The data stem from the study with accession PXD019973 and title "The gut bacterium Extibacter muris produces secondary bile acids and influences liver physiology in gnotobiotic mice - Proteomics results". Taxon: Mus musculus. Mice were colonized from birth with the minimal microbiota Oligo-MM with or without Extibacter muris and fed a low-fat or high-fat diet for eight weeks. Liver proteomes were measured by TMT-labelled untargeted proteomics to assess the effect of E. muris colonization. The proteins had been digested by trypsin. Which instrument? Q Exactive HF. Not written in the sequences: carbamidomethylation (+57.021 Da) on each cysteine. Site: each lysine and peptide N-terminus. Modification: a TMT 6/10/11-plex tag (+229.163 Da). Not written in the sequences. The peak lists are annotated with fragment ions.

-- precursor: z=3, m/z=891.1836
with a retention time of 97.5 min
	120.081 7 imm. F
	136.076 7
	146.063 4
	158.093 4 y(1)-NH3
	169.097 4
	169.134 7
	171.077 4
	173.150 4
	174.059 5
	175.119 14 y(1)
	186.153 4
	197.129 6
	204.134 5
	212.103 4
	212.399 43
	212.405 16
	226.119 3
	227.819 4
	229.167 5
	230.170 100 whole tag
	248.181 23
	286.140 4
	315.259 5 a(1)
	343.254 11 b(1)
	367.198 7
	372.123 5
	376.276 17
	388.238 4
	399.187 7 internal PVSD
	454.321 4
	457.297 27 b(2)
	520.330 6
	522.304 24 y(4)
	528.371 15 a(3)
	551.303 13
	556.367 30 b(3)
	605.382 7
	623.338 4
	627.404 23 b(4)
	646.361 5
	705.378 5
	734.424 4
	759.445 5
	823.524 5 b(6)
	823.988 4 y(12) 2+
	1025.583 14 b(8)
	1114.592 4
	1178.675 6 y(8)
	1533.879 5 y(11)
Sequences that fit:
#1 LNVAPVSDIIEIKSPDTFVR, near certain
Modifications: only the fixed ones
Monoisotopic mass: 2670.5362 Da
Precursor error: -2.7 ppm
Bond coverage: 10 of 19
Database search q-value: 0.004
Protein: Electron transfer flavoprotein subunit alpha, mitochondrial (Etfa, Q99LC5)
Organism: Mus musculus
Precursor neutral mass: 2670.529 Da
Order not fixed by the main ion series: P5-V6, S7-D8, I10-I12, K13-D16, T17-V19